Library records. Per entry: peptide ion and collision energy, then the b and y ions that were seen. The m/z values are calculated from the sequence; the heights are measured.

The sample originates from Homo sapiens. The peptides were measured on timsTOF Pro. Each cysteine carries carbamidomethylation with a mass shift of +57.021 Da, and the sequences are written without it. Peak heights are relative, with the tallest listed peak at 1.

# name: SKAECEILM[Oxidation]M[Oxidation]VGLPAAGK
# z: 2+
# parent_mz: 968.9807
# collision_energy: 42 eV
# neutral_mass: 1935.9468
287.171: 0.94 = b3
346.208: 0.56 = y4
416.214: 0.39 = b4
443.261: 0.49 = y5
613.367: 1.00 = y7
705.287: 0.14 = b6
818.371: 0.67 = b7
859.471: 0.43 = y9
1078.491: 0.29 = b9
1361.717: 0.53 = y13
END

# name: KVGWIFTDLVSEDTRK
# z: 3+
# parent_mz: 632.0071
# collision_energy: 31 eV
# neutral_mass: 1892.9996
228.171: 0.18 = b2
368.185: 0.32 = y6^2
404.262: 0.37 = y3
417.719: 0.30 = y7^2
471.271: 0.37 = b4
474.253: 0.21 = b8^2
474.261: 0.34 = y8^2
519.289: 0.21 = y4
530.795: 0.19 = b9^2
531.775: 0.23 = y9^2
582.299: 0.20 = y10^2
584.355: 0.49 = b5
623.845: 0.20 = b11^2
648.331: 0.53 = y5
655.833: 0.38 = y11^2
712.375: 0.14 = y12^2
731.424: 0.17 = b6
735.363: 1.00 = y6
832.472: 0.04 = b7
833.925: 0.24 = y14^2
834.432: 0.22 = y7
874.454: 0.36 = b15^2
883.460: 0.21 = y15^2
947.499: 0.41 = b8
947.516: 0.11 = y8
1060.583: 0.19 = b9
1062.543: 0.08 = y9
1159.651: 0.08 = b10
1163.590: 0.04 = y10
1310.659: 0.10 = y11
END

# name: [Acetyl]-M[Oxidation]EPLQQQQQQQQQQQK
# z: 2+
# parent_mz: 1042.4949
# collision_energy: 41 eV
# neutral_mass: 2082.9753
275.171: 0.65 = y2
319.096: 0.63 = b2
403.230: 0.62 = y3
416.149: 0.47 = b3
529.233: 0.50 = b4
531.289: 1.00 = y4
657.291: 0.68 = b5
659.347: 0.84 = y5
785.350: 0.46 = b6
787.406: 0.88 = y6
913.408: 0.56 = b7
915.464: 0.75 = y7
1041.467: 0.10 = b8
1043.523: 0.20 = y8
1169.526: 0.41 = b9
1171.581: 0.46 = y9
1297.584: 0.43 = b10
1299.640: 0.37 = y10
1427.699: 0.43 = y11
1553.701: 0.11 = b12
END

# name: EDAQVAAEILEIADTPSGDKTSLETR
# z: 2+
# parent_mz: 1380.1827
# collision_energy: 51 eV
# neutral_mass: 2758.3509
276.167: 0.68 = y2
543.241: 0.14 = b5
605.325: 1.00 = y5
614.278: 0.53 = b6
685.315: 0.85 = b7
706.373: 0.78 = y6
814.358: 0.84 = b8
834.468: 0.77 = y7
927.442: 0.57 = b9
1040.526: 0.93 = b10
1169.568: 0.99 = b11
1190.601: 0.35 = y11
1291.649: 0.32 = y12
1477.713: 0.69 = y14
1590.797: 0.92 = y15
END

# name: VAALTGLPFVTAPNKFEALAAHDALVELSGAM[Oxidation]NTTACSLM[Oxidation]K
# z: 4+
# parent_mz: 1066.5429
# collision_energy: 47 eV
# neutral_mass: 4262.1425
242.150: 0.78 = b3
294.148: 0.59 = y2
355.234: 0.43 = b4
407.232: 0.24 = y3
456.282: 0.70 = b5
494.264: 0.70 = y4
513.303: 0.38 = b6
594.757: 0.67 = y10^2
626.387: 0.54 = b7
630.275: 1.00 = y11^2
654.295: 0.39 = y5
702.302: 0.43 = y13^2
725.332: 0.49 = y6
758.844: 0.62 = y14^2
823.365: 0.33 = y15^2
826.380: 0.93 = y7
870.508: 0.30 = b9
872.899: 0.53 = y16^2
927.427: 0.31 = y8
929.441: 0.37 = y17^2
969.577: 0.42 = b10
1041.470: 0.23 = y9
1110.612: 0.39 = b22^2
1188.506: 0.34 = y10
1259.543: 0.50 = y11
1260.187: 0.83 = b25^2
1309.721: 0.50 = b26^2
1316.564: 0.47 = y12
1374.242: 0.42 = b27^2
1403.596: 0.42 = y13
1474.300: 0.13 = b29^2
1561.751: 0.44 = y29^2
END

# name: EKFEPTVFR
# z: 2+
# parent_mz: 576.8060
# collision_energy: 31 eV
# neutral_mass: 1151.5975
258.145: 0.15 = b2
322.187: 0.32 = y2
405.213: 0.17 = b3
421.256: 0.03 = y3
522.303: 0.14 = y4
534.256: 0.12 = b4
619.356: 1.00 = y5
732.356: 0.14 = b6
748.399: 0.50 = y6
895.467: 0.52 = y7
END

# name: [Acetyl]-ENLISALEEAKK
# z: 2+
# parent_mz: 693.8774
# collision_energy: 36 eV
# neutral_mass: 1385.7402
286.103: 1.00 = b2
346.245: 0.55 = y3
399.187: 0.51 = b3
475.287: 0.53 = y4
512.271: 0.35 = b4
604.330: 0.41 = y5
717.414: 0.29 = y6
783.425: 0.05 = b7
788.451: 0.23 = y7
875.483: 0.62 = y8
988.567: 0.19 = y9
1101.651: 0.28 = y10
1215.694: 0.36 = y11
END

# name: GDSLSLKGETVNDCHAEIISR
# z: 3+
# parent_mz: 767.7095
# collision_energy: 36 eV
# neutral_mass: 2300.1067
260.088: 0.39 = b3
262.151: 0.52 = y2
373.172: 0.25 = b4
375.235: 0.12 = y3
413.233: 0.59 = y7^2
460.204: 0.36 = b5
488.319: 0.35 = y4
493.248: 0.62 = y8^2
494.751: 0.29 = b10^2
544.285: 0.54 = b11^2
550.761: 0.48 = y9^2
573.288: 0.06 = b6
607.783: 0.41 = y10^2
617.362: 0.58 = y5
657.317: 0.30 = y11^2
658.820: 1.00 = b13^2
688.399: 0.66 = y6
701.383: 0.23 = b7
707.841: 0.40 = y12^2
758.404: 0.12 = b8
772.362: 0.35 = y13^2
800.873: 0.49 = y14^2
807.365: 0.32 = b15^2
825.458: 0.14 = y7
842.883: 0.13 = b16^2
864.920: 0.41 = y15^2
887.447: 0.31 = b9
907.405: 0.15 = b17^2
921.462: 0.31 = y16^2
963.947: 0.47 = b18^2
964.978: 0.23 = y17^2
985.488: 0.26 = y8
988.495: 0.15 = b10
1020.489: 0.33 = b19^2
1021.520: 0.32 = y18^2
1064.005: 0.17 = b20^2
1065.036: 0.32 = y19^2
1087.563: 0.34 = b11
1100.515: 0.29 = y9
1214.558: 0.05 = y10
1313.627: 0.15 = y11
1316.633: 0.18 = b13
1476.663: 0.13 = b14
END

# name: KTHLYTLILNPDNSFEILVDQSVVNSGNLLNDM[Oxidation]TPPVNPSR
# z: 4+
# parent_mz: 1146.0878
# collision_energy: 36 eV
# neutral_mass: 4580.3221
359.204: 0.54 = y3
383.714: 1.00 = y7^2
473.247: 0.80 = y4
480.293: 0.43 = b4
542.332: 0.57 = b9^2
669.368: 0.43 = y6
705.393: 0.19 = b12^2
766.421: 0.48 = y7
857.488: 0.24 = b7
1000.528: 0.29 = b17^2
1057.070: 0.19 = b18^2
1064.029: 0.51 = y20^2
1164.118: 0.44 = b20^2
1243.574: 0.19 = y11
1370.731: 0.33 = b24^2
1556.801: 0.44 = b28^2
1613.343: 0.07 = b29^2
END

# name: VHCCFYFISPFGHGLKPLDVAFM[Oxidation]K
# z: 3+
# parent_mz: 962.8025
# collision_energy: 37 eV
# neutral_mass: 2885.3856
221.112: 0.33 = y3^2
237.135: 0.69 = b2
294.148: 0.36 = y2
397.165: 0.46 = b3
441.217: 0.42 = y3
507.702: 0.06 = b7^2
512.254: 0.23 = y4
532.794: 0.27 = y9^2
557.196: 0.56 = b4
607.760: 0.35 = b9^2
611.322: 0.85 = y5
617.847: 0.33 = y11^2
656.286: 0.24 = b10^2
686.376: 0.27 = y12^2
704.264: 0.50 = b5
714.887: 0.40 = y13^2
726.349: 0.37 = y6
758.331: 0.13 = b12^2
788.421: 0.34 = y14^2
826.860: 0.28 = b13^2
836.948: 0.82 = y15^2
855.371: 0.36 = b14^2
867.328: 0.28 = b6
880.464: 1.00 = y16^2
911.913: 0.46 = b15^2
936.486: 0.29 = y8
937.006: 0.13 = y17^2
975.961: 0.16 = b16^2
1010.540: 0.43 = y18^2
1014.396: 0.53 = b7
1092.072: 0.22 = y19^2
1127.480: 0.13 = b8
1138.543: 0.19 = b19^2
1165.606: 0.08 = y20^2
1177.665: 0.20 = y10
1214.512: 0.06 = b9
1223.595: 0.41 = b21^2
1234.686: 0.27 = y11
1245.621: 0.47 = y21^2
1297.130: 0.23 = b22^2
1325.636: 0.74 = y22^2
END

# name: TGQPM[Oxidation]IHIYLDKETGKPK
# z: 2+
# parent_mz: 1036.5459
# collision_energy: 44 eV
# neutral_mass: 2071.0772
372.261: 0.94 = y3
531.223: 0.54 = b5
644.307: 1.00 = b6
787.467: 0.62 = y7
1178.642: 0.60 = y10
1285.625: 0.66 = b11
1428.785: 0.40 = y12
END

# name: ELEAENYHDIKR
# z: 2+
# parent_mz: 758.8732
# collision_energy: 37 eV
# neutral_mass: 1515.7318
243.134: 0.40 = b2
303.214: 0.11 = y2
372.177: 1.00 = b3
416.298: 0.64 = y3
443.214: 0.53 = b4
531.325: 0.69 = y4
572.256: 0.31 = b5
668.384: 0.89 = y5
686.299: 0.46 = b6
831.447: 0.27 = y6
849.362: 0.29 = b7
945.490: 0.39 = y7
986.421: 0.09 = b8
1074.533: 0.23 = y8
1101.448: 0.26 = b9
1145.570: 0.30 = y9
1214.532: 0.24 = b10
1274.612: 0.19 = y10
END

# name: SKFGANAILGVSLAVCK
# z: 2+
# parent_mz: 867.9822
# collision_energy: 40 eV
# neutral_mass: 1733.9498
216.134: 0.31 = b2
307.143: 0.68 = y2
363.203: 0.74 = b3
406.212: 0.57 = y3
420.224: 0.77 = b4
590.333: 0.94 = y5
605.304: 0.95 = b6
676.341: 0.54 = b7
677.365: 0.87 = y6
789.425: 1.00 = b8
833.455: 0.90 = y8
902.509: 0.56 = b9
946.539: 0.18 = y9
1058.599: 0.42 = b11
1059.623: 0.52 = y10
1130.660: 0.49 = y11
1244.703: 0.45 = y12
1428.821: 0.39 = b15
END